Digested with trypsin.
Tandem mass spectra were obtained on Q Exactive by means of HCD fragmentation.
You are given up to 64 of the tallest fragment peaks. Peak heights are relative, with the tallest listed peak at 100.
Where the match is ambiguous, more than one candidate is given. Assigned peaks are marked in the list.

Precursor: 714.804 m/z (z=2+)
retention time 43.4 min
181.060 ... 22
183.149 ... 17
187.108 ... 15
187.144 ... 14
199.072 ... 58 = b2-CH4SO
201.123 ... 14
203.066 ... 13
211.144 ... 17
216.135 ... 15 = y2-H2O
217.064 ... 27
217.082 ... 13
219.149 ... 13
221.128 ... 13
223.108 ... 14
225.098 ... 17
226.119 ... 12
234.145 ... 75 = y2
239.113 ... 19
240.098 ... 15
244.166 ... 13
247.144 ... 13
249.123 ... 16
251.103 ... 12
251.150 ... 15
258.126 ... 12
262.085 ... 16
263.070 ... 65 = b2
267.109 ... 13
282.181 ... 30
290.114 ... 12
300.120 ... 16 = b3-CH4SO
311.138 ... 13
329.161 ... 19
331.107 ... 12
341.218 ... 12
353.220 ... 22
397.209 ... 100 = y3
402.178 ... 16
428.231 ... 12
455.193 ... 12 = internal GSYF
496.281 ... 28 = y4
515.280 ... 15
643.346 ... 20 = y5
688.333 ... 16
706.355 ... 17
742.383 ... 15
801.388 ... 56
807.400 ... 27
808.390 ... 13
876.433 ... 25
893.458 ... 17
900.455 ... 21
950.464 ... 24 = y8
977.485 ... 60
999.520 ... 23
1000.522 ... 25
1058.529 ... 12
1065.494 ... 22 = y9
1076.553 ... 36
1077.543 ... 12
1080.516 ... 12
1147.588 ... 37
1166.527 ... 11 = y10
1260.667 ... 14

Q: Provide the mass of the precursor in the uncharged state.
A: Subtract 1.00728 from the m/z and multiply the result by 2: 1427.593 Da.

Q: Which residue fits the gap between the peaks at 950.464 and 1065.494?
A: A gap of 115.030 fits aspartate (D), residue mass 115.027.

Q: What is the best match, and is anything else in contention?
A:
1) M[+15.9949]DTDGSYFVYSK 99%

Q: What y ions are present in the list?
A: y2, y3, y4, y5, y8, y9 and y10.